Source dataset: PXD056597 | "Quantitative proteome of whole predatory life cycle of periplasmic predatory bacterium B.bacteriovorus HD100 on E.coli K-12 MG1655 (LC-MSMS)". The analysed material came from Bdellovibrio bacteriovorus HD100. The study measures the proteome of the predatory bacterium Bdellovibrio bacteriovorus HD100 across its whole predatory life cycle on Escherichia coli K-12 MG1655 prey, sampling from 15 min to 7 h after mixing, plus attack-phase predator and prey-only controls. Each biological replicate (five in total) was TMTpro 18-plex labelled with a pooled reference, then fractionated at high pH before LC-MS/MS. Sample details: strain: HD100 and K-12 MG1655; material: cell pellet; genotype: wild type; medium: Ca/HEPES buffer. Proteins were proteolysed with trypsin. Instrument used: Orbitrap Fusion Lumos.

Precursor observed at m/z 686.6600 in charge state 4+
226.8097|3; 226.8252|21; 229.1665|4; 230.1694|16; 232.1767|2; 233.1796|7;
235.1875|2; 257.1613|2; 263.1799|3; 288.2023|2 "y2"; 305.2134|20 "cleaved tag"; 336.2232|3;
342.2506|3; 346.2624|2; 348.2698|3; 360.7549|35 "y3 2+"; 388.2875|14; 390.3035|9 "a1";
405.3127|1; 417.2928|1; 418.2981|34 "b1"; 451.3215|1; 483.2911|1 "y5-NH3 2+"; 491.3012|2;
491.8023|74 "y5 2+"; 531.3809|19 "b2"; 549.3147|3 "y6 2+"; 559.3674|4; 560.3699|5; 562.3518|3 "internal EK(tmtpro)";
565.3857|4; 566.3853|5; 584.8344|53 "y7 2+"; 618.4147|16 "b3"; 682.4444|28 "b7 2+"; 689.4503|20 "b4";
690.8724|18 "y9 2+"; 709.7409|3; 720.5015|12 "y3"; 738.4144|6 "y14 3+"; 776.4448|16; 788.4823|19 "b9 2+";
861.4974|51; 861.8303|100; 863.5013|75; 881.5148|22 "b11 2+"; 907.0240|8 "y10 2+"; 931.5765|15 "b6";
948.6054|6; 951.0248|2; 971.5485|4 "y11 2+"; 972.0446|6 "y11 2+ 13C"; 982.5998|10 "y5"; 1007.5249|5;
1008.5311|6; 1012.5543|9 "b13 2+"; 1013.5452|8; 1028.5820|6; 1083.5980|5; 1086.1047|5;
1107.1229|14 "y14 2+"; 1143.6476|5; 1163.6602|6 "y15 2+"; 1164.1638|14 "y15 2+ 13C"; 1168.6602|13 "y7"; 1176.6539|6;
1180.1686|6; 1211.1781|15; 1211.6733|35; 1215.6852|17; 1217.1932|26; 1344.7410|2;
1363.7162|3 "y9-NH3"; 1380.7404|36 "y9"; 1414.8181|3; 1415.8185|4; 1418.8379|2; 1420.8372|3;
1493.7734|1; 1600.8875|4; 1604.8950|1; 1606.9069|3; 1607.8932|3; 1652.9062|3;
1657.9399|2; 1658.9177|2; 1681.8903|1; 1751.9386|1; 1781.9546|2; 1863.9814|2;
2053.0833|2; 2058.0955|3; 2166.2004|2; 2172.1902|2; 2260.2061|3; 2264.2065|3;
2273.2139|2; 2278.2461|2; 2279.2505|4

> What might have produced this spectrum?
(tmtpro)-LISALEK(tmtpro)PDADFDK(tmtpro)LR
Assignment confidence: firm

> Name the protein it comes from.
Chemotaxis protein (Bd0663, Q6MQ24), residues 135 to 150.

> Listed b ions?
b1, b2, b3, b4, b6, b7, b9, b11 and b13.

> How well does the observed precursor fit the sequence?
Computed m/z 686.6598, giving +0.3 ppm error.